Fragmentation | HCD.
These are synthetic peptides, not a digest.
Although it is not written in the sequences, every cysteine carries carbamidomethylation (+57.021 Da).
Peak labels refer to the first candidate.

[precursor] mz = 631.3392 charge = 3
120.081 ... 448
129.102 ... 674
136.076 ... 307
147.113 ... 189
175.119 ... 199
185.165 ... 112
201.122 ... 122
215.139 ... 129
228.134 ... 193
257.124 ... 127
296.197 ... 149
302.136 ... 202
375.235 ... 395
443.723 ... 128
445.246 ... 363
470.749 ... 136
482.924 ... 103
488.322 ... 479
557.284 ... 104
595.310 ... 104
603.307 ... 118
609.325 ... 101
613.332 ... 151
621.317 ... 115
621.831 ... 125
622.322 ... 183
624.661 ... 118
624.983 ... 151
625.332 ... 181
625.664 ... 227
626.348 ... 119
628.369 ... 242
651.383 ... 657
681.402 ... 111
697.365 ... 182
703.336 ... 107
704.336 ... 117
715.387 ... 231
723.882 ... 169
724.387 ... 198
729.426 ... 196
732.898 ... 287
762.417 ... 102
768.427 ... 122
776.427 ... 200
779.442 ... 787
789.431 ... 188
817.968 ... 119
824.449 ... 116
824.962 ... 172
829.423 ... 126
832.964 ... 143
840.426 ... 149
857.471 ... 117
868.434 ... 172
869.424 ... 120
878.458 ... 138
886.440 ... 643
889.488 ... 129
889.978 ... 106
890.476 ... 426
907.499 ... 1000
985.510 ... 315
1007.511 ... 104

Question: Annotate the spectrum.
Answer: [(120.081, "imm. F"), (136.076, "imm. Y"), (175.119, "y(1)+"), (201.122, "internal-IS"), (228.134, "internal-VQ"), (257.124, "internal-QQ"), (375.235, "y(3)+"), (443.723, "b(9)++"), (445.246, "y(7)-H2O++"), (488.322, "y(4)+"), (557.284, "b(11)++"), (621.317, "b(12)++"), (625.332, "precursor-H2O+++"), (625.664, "precursor-NH3+++"), (651.383, "y(5)+"), (697.365, "b(7)-H2O+"), (762.417, "y(6)-NH3+"), (776.427, "y(13)++"), (779.442, "y(6)+"), (824.962, "y(14)++"), (829.423, "b(8)+"), (868.434, "b(9)-H2O+"), (869.424, "b(9)-NH3+"), (886.440, "b(9)+"), (889.488, "y(7)-H2O+"), (890.476, "y(7)-NH3+"), (907.499, "y(7)+"), (985.510, "b(10)+")]

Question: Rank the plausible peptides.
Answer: EGGPKFVNGVQQYISIR (0.99)